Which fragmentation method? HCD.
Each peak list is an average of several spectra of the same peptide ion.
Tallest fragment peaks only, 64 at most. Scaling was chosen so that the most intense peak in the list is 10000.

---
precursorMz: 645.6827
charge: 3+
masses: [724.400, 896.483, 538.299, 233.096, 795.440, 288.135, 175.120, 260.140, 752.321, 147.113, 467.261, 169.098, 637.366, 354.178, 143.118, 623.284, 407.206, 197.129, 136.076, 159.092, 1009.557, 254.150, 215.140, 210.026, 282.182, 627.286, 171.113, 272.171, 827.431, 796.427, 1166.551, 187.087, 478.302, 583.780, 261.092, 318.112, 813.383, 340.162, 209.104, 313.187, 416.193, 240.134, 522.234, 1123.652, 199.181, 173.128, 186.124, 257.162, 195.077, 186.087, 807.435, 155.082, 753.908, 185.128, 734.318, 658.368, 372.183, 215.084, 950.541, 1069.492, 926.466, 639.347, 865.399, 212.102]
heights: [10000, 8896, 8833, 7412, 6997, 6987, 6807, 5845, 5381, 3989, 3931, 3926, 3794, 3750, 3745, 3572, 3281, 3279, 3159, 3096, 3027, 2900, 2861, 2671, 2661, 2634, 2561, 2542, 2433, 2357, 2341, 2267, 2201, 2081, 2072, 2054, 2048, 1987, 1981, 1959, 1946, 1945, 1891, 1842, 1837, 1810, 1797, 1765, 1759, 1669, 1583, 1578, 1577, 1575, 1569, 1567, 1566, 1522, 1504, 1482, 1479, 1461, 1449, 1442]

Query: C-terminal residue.
Arginine (R).

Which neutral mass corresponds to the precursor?
Neutral mass = 3 × (m/z − 1.00728) = 1934.026 Da.

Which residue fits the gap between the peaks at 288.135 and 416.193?
They sit 128.058 apart, and that matches glutamine (Q) (residue mass 128.059).

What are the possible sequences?
TWQTQPALLTASVALY(ox)R - very high

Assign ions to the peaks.
y6	724.400
y8	896.483
y4	538.299
y7	795.440
b2	288.135
y1	175.120
a2	260.140
y3	467.261
int(PA)	169.098
y5	637.366
y2	354.178
int(VA-CO)	143.118
int(LT-H2O)	197.129
imm. Y	136.076
imm. W	159.092
y9	1009.557
int(LT)	215.140
int(PAL)	282.182
b5-H2O	627.286
int(VA)	171.113
b7	813.383
b3	416.193
int(AL)	185.128
b8	926.466

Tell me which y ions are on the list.
y1, y2, y3, y4, y5, y6, y7, y8 and y9.

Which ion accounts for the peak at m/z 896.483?
m/z 896.483 is identified as y8, representing the last 8 residues (TASVALYR), charge 1+.

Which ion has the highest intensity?
m/z 724.400 is due to y6, that is, the last 6 residues (SVALYR), charge 1+.